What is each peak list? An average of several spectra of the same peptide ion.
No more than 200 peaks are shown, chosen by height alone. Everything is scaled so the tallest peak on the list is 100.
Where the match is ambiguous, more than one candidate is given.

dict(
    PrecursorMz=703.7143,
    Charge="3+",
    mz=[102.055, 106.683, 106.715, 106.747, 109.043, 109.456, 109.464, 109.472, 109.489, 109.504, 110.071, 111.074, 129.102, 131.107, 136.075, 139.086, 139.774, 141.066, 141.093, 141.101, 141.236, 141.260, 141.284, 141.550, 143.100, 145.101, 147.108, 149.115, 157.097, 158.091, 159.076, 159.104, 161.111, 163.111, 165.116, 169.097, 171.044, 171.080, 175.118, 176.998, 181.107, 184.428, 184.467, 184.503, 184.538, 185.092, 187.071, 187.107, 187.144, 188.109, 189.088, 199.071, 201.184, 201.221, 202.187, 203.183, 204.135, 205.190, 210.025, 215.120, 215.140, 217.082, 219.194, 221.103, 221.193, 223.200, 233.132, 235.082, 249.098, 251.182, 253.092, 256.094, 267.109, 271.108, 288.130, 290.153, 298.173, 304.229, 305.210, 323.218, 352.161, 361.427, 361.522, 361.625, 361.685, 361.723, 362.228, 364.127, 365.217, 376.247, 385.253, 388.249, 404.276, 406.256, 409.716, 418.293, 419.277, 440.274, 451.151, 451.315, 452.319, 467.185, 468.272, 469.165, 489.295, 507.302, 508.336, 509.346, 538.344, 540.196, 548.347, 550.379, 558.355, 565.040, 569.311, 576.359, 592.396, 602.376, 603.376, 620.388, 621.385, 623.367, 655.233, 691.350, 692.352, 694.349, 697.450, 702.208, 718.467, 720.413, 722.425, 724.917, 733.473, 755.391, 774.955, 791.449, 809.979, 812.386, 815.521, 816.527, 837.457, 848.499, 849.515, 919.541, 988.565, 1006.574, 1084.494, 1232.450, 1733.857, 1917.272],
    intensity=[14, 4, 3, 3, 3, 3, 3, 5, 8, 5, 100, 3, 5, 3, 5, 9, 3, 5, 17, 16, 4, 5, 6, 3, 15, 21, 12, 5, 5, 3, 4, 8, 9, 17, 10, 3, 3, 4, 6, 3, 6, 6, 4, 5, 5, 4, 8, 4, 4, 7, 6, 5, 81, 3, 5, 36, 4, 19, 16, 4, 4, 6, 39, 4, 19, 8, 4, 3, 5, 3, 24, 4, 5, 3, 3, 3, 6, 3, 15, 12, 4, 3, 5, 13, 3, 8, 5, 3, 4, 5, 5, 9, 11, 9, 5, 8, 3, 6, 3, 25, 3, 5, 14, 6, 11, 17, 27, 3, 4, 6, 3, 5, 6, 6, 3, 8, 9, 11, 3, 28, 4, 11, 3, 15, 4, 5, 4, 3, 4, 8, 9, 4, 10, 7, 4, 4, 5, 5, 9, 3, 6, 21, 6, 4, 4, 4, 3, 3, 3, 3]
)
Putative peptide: (+304.21)-TTLIDASEHDVDGK(+304.21) (prob. 0.99)
Mods: an iTRAQ 8-plex tag on the N-terminus and an iTRAQ 8-plex tag on K14
Theoretical neutral mass: 2108.1211 Da
Bonds covered: 12 of 13
Residues the ladder does not order: E8-H9
Fragment ions: immonium E (102.055); immonium H (110.071); immonium H M+1 (111.074); whole tag (305.210); internal-HDV (352.161); y4 2+ (361.723); y4 2+ M+1 (362.228); b1 (406.256); y1 (451.315); y1 M+1 (452.319); internal-HDVD (467.185); internal-SEHD (469.165); b2-H2O (489.295); b2 (507.302); y2 (508.336); y2 M+1 (509.346); a3 (592.396); b3-H2O (602.376); b3-H2O M+1 (603.376); b3 (620.388); b3 M+1 (621.385); y3 (623.367); b10 2+ (694.349); y4 (722.425); b4 (733.473); y5 (837.457); b5 (848.499); b5 M+1 (849.515); b6 (919.541); b7-H2O (988.565); b7 (1006.574)

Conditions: The biological material was derived from Arabidopsis thaliana. These are HCD spectra.